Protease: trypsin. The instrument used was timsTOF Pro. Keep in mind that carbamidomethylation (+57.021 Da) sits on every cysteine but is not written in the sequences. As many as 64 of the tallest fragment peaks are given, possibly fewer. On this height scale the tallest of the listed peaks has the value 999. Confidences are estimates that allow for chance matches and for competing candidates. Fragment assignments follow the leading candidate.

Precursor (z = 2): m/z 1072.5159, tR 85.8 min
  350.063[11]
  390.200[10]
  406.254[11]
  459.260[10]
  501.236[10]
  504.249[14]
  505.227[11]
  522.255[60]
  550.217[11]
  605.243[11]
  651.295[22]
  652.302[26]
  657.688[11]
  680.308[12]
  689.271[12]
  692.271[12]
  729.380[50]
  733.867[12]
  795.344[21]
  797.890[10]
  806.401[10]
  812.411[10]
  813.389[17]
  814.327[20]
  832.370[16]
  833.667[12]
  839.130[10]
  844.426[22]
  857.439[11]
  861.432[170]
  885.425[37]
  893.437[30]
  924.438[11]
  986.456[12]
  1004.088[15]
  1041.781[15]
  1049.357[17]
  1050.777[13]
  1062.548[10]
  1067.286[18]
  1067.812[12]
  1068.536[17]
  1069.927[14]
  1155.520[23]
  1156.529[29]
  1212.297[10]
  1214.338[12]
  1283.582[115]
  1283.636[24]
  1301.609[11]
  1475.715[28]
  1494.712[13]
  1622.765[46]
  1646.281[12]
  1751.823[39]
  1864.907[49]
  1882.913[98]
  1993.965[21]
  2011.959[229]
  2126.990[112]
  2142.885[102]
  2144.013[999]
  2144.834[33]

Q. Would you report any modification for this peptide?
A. No, none.

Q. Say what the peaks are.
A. 522.255 y4, 651.295 y5, 861.432 y7, 806.401 b7, 893.437 b8, 1155.520 b10, 1283.582 b11, 1622.765 b14, 885.425 b15++, 1882.913 b16, 2011.959 b17, 504.249 y4-H2O, 505.227 y4-NH3, 1475.715 b13-H2O, 1751.823 b15-H2O, 1864.907 b16-H2O, 1993.965 b17-H2O, 2144.013 prec, 390.200 int LEF, 729.380 int PLEFLE, 1156.529 b10 13C

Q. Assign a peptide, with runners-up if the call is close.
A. KYLGNETSDFQPLEFLEN, probability 0.99

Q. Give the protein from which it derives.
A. C3/C5 convertase (LOC115204449, A0A673WEB9, Salmo trutta), residues 756 to 773.

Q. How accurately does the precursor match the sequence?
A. Since the calculated m/z is 1072.5128, the error works out to +2.9 ppm.